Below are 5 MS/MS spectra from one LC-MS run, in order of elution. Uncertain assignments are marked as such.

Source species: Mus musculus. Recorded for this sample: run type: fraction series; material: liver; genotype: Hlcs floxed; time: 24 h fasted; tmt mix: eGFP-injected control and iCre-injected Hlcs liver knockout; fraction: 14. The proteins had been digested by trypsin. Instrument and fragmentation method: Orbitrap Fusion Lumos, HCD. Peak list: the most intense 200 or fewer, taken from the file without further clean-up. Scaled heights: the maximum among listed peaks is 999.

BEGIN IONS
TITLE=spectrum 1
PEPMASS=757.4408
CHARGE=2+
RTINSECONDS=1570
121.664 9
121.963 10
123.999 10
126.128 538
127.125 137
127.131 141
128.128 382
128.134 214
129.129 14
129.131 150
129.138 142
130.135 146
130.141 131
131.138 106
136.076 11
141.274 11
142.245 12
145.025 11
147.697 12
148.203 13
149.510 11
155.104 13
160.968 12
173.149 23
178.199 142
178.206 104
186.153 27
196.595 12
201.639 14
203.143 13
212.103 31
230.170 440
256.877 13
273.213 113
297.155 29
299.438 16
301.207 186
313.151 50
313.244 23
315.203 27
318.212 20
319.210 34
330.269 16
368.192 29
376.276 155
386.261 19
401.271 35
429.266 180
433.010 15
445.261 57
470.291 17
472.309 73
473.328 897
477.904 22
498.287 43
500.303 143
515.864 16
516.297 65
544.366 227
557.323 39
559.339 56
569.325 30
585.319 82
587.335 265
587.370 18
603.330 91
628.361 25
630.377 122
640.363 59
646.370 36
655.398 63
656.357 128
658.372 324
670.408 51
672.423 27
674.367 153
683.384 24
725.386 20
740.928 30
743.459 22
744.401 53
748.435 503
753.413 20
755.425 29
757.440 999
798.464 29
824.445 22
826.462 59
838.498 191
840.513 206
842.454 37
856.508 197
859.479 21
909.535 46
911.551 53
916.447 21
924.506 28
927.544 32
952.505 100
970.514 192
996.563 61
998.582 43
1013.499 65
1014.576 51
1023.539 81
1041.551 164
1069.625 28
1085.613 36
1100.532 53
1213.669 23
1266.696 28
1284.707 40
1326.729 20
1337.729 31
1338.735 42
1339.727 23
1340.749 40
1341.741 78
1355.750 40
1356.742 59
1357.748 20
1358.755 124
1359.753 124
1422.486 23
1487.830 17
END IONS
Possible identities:
  [+229.1629]-AQASAP[+15.9949]AQAPK[+229.1629] - 75%
  another sequence or form - 25%
What each peak is: 376.276: y1; 473.328: y2; 544.366: y3; 672.423: y4; 743.459: y5; 856.508: y6; 927.544: y7; 1014.576: y8; 1085.613: y9; 1213.669: y10; 301.207: b1; 429.266: b2; 500.303: b3; 587.335: b4; 658.372: b5; 842.454: b7; 970.514: b8; 1041.551: b9; 655.398: y4-NH3; 996.563: y8-H2O; 569.325: b4-H2O; 640.363: b5-H2O; 753.413: b6-H2O; 824.445: b7-H2O; 952.505: b8-H2O; 1023.539: b9-H2O; 273.213: a1; 401.271: a2; 472.309: a3; 559.339: a4; 630.377: a5; 748.435: parent-H2O++; 757.440: parent++; 297.155: int QAP; 313.151: int P[+15.9949]AQ; 368.192: int AQAP; 230.170: intact tag; 126.128: reporter; 127.125: reporter; 127.131: reporter; 128.128: reporter; 128.134: reporter; 129.129: reporter; 129.131: reporter; 129.138: reporter; 130.135: reporter; 130.141: reporter; 131.138: reporter

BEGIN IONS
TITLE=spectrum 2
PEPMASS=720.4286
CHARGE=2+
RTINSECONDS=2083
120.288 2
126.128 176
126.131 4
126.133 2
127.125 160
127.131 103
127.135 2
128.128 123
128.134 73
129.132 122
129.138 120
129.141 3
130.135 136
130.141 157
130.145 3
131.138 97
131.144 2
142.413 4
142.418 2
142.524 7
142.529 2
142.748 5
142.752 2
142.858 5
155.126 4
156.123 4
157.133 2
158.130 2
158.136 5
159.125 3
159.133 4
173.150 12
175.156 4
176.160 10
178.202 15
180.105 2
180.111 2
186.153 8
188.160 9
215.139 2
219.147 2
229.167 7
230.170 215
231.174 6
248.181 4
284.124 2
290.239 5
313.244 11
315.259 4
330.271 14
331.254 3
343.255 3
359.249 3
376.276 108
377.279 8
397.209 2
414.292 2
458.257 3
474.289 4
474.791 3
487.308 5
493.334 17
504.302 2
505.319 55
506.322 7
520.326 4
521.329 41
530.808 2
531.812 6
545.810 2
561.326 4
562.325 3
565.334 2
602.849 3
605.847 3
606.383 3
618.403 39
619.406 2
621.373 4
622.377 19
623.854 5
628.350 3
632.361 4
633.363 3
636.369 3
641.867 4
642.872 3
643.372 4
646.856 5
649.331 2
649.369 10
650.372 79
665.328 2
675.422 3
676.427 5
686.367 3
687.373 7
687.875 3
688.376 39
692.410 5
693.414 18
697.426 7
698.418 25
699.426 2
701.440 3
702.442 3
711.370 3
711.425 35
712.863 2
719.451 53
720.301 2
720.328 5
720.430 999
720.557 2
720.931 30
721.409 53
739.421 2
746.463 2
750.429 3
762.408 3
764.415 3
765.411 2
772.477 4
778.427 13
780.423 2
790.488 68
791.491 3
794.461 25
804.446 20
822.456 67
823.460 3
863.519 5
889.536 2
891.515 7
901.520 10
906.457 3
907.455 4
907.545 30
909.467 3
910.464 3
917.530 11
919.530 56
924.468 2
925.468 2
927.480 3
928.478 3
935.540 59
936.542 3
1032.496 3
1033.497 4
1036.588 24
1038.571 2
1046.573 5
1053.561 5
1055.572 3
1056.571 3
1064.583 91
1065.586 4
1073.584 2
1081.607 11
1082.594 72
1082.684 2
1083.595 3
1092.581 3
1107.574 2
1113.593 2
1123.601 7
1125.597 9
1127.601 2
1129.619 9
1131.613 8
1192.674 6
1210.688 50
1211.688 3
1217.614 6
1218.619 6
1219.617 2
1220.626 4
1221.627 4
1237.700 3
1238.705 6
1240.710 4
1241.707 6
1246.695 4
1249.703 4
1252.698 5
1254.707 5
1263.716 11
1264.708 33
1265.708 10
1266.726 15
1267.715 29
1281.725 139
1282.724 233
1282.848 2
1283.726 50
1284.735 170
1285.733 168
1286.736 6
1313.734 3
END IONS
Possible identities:
  K[+229.1629]YEATLEK[+229.1629] - 80%
  [+229.1629]-KYEATLEK[+229.1629] - 5%
  another sequence or form - 15%
The fragments leave the site open.
What each peak is (first sequence): 376.276: y1; 505.319: y2; 618.403: y3; 790.488: y5; 919.530: y6; 1082.594: y7; 521.329: b2; 650.372: b3; 822.456: b5; 935.540: b6; 1064.583: b7; 359.249: y1-NH3; 487.308: y2-H2O; 701.440: y4-H2O; 772.477: y5-H2O; 901.520: y6-H2O; 504.302: b2-NH3; 632.361: b3-H2O; 804.446: b5-H2O; 917.530: b6-H2O; 1046.573: b7-H2O; 330.271: a1; 493.334: a2; 622.377: a3; 794.461: a5; 907.545: a6; 1036.588: a7; 711.425: parent-H2O++; 720.430: parent++; 230.170: intact tag; 126.128: reporter; 126.131: reporter; 126.133: reporter; 127.125: reporter; 127.131: reporter; 127.135: reporter; 128.128: reporter; 128.134: reporter; 129.132: reporter; 129.138: reporter; 129.141: reporter; 130.135: reporter; 130.141: reporter; 130.145: reporter; 131.138: reporter; 131.144: reporter; 231.174: intact tag M+1; 377.279: y1 M+1; 506.322: y2 M+1; 619.406: y3 M+1; 633.363: b3-H2O M+1; 702.442: y4-H2O M+1; 720.931: parent++ M+1; 791.491: y5 M+1; 823.460: b5 M+1; 936.542: b6 M+1; 1065.586: b7 M+1; 1083.595: y7 M+1

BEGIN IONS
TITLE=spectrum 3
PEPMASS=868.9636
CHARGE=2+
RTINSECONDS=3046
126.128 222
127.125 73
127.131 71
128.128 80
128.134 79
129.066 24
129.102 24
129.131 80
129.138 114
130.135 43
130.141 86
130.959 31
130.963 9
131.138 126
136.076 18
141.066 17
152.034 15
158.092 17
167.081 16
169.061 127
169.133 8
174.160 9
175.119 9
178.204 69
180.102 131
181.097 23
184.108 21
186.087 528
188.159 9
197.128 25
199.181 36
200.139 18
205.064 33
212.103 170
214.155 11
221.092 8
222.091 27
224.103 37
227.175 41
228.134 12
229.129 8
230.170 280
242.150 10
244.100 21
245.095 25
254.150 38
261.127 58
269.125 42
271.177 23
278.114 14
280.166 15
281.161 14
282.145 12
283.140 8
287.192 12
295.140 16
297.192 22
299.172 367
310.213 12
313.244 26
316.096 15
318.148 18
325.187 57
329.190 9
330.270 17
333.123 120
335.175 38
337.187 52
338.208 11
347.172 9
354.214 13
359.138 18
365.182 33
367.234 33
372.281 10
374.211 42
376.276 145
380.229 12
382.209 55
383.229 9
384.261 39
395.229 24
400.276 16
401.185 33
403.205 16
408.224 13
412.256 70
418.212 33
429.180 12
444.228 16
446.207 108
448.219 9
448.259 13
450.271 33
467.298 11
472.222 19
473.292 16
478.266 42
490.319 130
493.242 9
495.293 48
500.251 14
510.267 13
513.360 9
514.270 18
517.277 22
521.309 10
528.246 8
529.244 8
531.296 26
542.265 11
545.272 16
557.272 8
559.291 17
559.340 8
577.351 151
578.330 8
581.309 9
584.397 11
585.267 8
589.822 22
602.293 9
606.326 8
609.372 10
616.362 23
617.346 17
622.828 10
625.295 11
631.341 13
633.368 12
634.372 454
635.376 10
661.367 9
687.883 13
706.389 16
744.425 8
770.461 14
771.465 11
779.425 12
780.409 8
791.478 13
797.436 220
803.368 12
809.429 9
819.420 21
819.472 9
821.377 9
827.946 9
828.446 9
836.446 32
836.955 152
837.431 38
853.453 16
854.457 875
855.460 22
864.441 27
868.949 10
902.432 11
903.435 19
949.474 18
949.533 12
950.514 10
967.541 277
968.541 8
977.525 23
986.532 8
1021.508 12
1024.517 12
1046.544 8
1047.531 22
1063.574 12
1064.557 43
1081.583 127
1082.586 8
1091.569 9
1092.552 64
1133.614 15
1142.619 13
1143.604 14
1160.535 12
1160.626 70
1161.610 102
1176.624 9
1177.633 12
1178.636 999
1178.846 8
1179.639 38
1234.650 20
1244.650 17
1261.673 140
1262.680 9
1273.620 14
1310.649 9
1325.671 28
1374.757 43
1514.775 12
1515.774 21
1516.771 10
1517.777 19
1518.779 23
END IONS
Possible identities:
  GQILM[+15.9949]PNIGYGSNK[+229.1629] - 99%
Elemental formula: C73[13C]4H126N19[15N]O23S; Monoisotopic mass: 1735.9130 Da
What each peak is: 376.276: y1; 490.319: y2; 577.351: y3; 634.372: y4; 797.436: y5; 854.457: y6; 967.541: y7; 1081.583: y8; 1178.636: y9; 589.822: y9++; 1325.671: y10; 186.087: b2; 299.172: b3; 412.256: b4; 559.291: b5; 473.292: y2-NH3; 559.340: y3-H2O; 616.362: y4-H2O; 617.346: y4-NH3; 779.425: y5-H2O; 780.409: y5-NH3; 836.446: y6-H2O; 837.431: y6-NH3; 949.533: y7-H2O; 950.514: y7-NH3; 1063.574: y8-H2O; 1064.557: y8-NH3; 1160.626: y9-H2O; 1161.610: y9-NH3; 581.309: y9-NH3++; 1261.673: y10-CH4SO; 1374.757: y11-CH4SO; 169.061: b2-NH3; 281.161: b3-H2O; 282.145: b3-NH3; 395.229: b4-NH3; 495.293: b5-CH4SO; 542.265: b5-NH3; 706.389: b7-CH4SO; 819.472: b8-CH4SO; 158.092: a2; 271.177: a3; 384.261: a4; 531.296: a5; 184.108: int PN-CO; 199.181: int IL-CO; 200.139: int NI-CO; 212.103: int PN; 214.155: int QI-CO; 221.092: int GY; 227.175: int IL; 228.134: int NI; 242.150: int QI; 245.095: int M[+15.9949]P; 261.127: int LM[+15.9949]; 278.114: int GYG; 325.187: int PNI; 359.138: int M[+15.9949]PN; 374.211: int ILM[+15.9949]; 382.209: int PNIG; 448.219: int NIGY; 472.222: int LM[+15.9949]PN; 545.272: int PNIGY; 602.293: int PNIGYG; 136.076: immonium Y; 230.170: intact tag; 126.128: reporter; 127.125: reporter; 127.131: reporter; 128.128: reporter; 128.134: reporter; 129.131: reporter; 129.138: reporter; 130.135: reporter; 130.141: reporter; 131.138: reporter; 635.376: y4 M+1; 855.460: y6 M+1; 968.541: y7 M+1; 1082.586: y8 M+1; 1179.639: y9 M+1; 1262.680: y10-CH4SO M+1

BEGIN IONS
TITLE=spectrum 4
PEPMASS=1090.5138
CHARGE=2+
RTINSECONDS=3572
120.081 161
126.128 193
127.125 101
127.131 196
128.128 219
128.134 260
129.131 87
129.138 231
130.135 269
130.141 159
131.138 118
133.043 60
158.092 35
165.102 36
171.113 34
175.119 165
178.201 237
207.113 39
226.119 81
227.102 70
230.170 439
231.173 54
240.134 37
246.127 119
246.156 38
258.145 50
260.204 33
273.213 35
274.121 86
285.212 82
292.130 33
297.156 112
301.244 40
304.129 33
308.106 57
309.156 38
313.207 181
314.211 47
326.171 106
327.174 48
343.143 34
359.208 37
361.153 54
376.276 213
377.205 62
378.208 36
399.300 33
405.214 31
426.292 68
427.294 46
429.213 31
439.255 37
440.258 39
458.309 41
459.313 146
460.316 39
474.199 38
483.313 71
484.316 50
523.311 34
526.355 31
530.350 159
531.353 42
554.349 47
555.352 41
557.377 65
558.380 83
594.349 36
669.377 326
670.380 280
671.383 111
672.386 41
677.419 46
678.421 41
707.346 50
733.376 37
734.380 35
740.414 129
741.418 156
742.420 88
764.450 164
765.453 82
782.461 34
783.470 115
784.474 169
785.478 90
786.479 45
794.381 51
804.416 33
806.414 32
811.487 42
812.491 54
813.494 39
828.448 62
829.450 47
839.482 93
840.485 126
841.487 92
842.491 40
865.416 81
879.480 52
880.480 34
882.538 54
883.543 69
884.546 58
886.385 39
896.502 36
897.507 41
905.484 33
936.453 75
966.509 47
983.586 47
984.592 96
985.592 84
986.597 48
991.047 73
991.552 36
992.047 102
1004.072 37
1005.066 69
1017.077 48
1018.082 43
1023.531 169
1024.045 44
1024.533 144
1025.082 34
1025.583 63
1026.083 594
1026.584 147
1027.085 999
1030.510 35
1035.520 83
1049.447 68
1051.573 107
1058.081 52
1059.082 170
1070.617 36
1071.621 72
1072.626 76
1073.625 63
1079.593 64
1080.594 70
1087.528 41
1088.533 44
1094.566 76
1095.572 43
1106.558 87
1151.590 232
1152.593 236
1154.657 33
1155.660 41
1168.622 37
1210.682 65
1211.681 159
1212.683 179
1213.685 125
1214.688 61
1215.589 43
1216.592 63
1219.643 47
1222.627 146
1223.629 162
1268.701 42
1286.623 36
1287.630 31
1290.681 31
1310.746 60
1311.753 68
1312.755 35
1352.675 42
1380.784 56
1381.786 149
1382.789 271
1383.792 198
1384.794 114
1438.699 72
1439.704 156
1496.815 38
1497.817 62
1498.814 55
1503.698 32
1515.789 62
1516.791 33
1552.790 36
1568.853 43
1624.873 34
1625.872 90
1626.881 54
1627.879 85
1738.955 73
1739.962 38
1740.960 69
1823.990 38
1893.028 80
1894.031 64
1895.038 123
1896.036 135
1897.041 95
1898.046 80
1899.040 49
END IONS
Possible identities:
  LGSFC[+57.0215]LSEAGAGSDSFAM[+15.9949]K[+229.1629] - 80%
  another sequence or form - 20%
What each peak is: 376.276: y1; 523.311: y2; 594.349: y3; 741.418: y4; 828.448: y5; 1030.510: y7; 1087.528: y8; 1215.589: y10; 1286.623: y11; 171.113: b2; 258.145: b3; 405.214: b4; 459.313: y2-CH4SO; 530.350: y3-CH4SO; 677.419: y4-CH4SO; 764.450: y5-CH4SO; 879.480: y6-CH4SO; 966.509: y7-CH4SO; 1023.531: y8-CH4SO; 1094.566: y9-CH4SO; 1151.590: y10-CH4SO; 1222.627: y11-CH4SO; 1438.699: y13-CH4SO; 240.134: b3-H2O; 120.081: immonium F; 133.043: immonium C(cam); 230.170: intact tag; 126.128: reporter; 127.125: reporter; 127.131: reporter; 128.128: reporter; 128.134: reporter; 129.131: reporter; 129.138: reporter; 130.135: reporter; 130.141: reporter; 131.138: reporter; 231.173: intact tag M+1; 460.316: y2-CH4SO M+1; 531.353: y3-CH4SO M+1; 678.421: y4-CH4SO M+1; 742.420: y4 M+1; 765.453: y5-CH4SO M+1; 829.450: y5 M+1; 880.480: y6-CH4SO M+1; 1024.533: y8-CH4SO M+1; 1088.533: y8 M+1; 1095.572: y9-CH4SO M+1; 1152.593: y10-CH4SO M+1; 1216.592: y10 M+1; 1223.629: y11-CH4SO M+1; 1287.630: y11 M+1

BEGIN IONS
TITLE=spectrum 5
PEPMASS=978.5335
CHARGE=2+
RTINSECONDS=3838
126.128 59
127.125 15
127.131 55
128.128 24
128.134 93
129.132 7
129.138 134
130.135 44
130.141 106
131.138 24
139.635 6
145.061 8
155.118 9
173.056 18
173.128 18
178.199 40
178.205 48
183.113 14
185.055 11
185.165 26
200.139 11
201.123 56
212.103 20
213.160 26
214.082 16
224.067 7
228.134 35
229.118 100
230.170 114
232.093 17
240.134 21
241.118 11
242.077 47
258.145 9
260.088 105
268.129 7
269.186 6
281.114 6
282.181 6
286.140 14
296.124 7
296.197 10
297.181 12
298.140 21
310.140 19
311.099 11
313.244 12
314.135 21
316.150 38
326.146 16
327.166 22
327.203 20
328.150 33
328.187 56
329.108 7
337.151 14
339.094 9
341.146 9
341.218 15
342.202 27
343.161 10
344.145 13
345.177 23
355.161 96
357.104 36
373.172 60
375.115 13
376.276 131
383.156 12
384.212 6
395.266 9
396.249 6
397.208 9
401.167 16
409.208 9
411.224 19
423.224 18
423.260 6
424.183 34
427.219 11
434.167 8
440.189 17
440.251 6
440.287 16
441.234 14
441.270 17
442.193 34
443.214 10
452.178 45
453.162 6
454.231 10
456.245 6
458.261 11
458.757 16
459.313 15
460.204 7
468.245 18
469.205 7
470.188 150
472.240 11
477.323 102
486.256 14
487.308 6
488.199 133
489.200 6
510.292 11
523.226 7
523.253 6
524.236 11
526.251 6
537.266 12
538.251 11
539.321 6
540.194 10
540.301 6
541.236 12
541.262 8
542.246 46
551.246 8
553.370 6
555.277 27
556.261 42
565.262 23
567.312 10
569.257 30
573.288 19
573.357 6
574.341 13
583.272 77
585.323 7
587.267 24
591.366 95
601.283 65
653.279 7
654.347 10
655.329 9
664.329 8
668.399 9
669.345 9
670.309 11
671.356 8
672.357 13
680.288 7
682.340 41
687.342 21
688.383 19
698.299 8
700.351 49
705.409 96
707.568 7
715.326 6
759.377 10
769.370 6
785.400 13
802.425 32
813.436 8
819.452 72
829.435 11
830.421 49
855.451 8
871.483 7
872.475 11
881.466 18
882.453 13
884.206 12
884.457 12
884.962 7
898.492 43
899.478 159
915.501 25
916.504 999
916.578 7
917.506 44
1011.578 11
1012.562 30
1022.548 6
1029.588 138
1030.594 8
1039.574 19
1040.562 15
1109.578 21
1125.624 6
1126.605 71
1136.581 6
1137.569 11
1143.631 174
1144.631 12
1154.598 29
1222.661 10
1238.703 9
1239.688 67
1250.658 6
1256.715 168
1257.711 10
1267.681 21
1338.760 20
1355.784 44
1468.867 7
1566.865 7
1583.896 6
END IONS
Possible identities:
  DGSIDLVINLPNNNTK[+229.1629] - 99%
Elemental formula: C81[13C]4H143N22[15N]O29; Monoisotopic mass: 1955.0527 Da
What each peak is: 376.276: y1; 477.323: y2; 591.366: y3; 705.409: y4; 819.452: y5; 916.504: y6; 1029.588: y7; 1143.631: y8; 1256.715: y9; 1355.784: y10; 1468.867: y11; 1583.896: y12; 173.056: b2; 260.088: b3; 373.172: b4; 488.199: b5; 601.283: b6; 700.351: b7; 813.436: b8; 1040.562: b10; 459.313: y2-H2O; 573.357: y3-H2O; 574.341: y3-NH3; 688.383: y4-NH3; 802.425: y5-NH3; 898.492: y6-H2O; 899.478: y6-NH3; 1011.578: y7-H2O; 1012.562: y7-NH3; 1125.624: y8-H2O; 1126.605: y8-NH3; 1238.703: y9-H2O; 1239.688: y9-NH3; 1338.760: y10-NH3; 1566.865: y12-NH3; 242.077: b3-H2O; 355.161: b4-H2O; 470.188: b5-H2O; 583.272: b6-H2O; 682.340: b7-H2O; 1022.548: b10-H2O; 145.061: a2; 232.093: a3; 345.177: a4; 460.204: a5; 573.288: a6; 672.357: a7; 173.128: int SI-CO; 183.113: int SI-H2O; 185.165: int LV-CO; 200.139: int IN-CO; 201.123: int SI; 212.103: int PN; 213.160: int LV; 228.134: int IN; 229.118: int ID; 240.134: int GSI-H2O; 258.145: int GSI; 298.140: int SID-H2O; 316.150: int SID; 326.146: int PNN; 327.203: int VIN; 328.187: int DLV; 341.218: int INL; 342.202: int IDL; 440.189: int PNNN; 440.287: int LVIN; 441.270: int IDLV; 541.236: int PNNNT; 230.170: intact tag; 126.128: reporter; 127.125: reporter; 127.131: reporter; 128.128: reporter; 128.134: reporter; 129.132: reporter; 129.138: reporter; 130.135: reporter; 130.141: reporter; 131.138: reporter; 489.200: b5 M+1; 917.506: y6 M+1; 1030.594: y7 M+1; 1144.631: y8 M+1; 1257.711: y9 M+1